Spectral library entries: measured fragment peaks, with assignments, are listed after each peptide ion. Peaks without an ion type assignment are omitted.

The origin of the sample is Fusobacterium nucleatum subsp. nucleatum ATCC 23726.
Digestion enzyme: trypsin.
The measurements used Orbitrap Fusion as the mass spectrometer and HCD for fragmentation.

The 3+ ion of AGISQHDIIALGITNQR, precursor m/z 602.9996
157.1338 | 16 <IA-CO internal>
171.1131 | 6 <GI internal>
175.1192 | 19 <y1>
185.1288 | 11 <IA internal>
199.1809 | 30 <II-CO internal>
201.1237 | 7 <IS internal>
227.1758 | 11 <II internal>
242.1505 | 7 <b3>
253.0938 | 8 <HD internal>
286.1516 | 6 <y2-NH3>
303.1780 | 5 <y2>
400.1948 | 5 <y3-NH3>
417.2214 | 13 <y3>
468.1849 | 10 <SQHD internal>
501.2418 | 5 <y4-NH3>
518.2692 | 48 <y4>
594.2996 | 5 <b6>
631.3538 | 18 <y5>
671.3508 | 5 <y6-NH3>
688.3752 | 100 <y6>
709.3282 | 38 <b7>
794.4162 | 10 <a8>
801.4591 | 24 <y7>
822.4119 | 39 <b8>
872.4958 | 22 <y8>
935.4964 | 16 <b9>
1006.5319 | 19 <b10>
Estimated probability: 0.99

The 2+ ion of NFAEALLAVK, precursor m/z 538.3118
120.0809 | 85 <imm(F)>
129.1025 | 16 <y1-H2O>
130.0865 | 10 <y1-NH3>
147.1130 | 24 <y1>
185.1289 | 8 <AL internal>
191.1183 | 16 <FA-CO internal>
201.0874 | 9 <AE internal>
219.1134 | 7 <FA internal>
227.1759 | 4 <LL internal>
234.1243 | 100 <a2>
245.0927 | 12 <b2-NH3>
246.1819 | 13 <y2>
262.1193 | 25 <b2>
272.1249 | 21 <AEA internal>
298.2134 | 12 <ALL internal>
314.1721 | 9 <EAL internal>
316.1301 | 7 <b3-NH3>
317.2192 | 23 <y3>
333.1569 | 11 <b3>
369.2508 | 9 <ALLA internal>
385.2095 | 18 <AEAL internal>
427.2567 | 4 <EALL internal>
430.3037 | 16 <y4>
543.3883 | 9 <y5>
614.4257 | 17 <y6>
725.4574 | 5 <y7-H2O>
743.4689 | 22 <y7>
814.5060 | 37 <y8>
Estimated probability: 0.99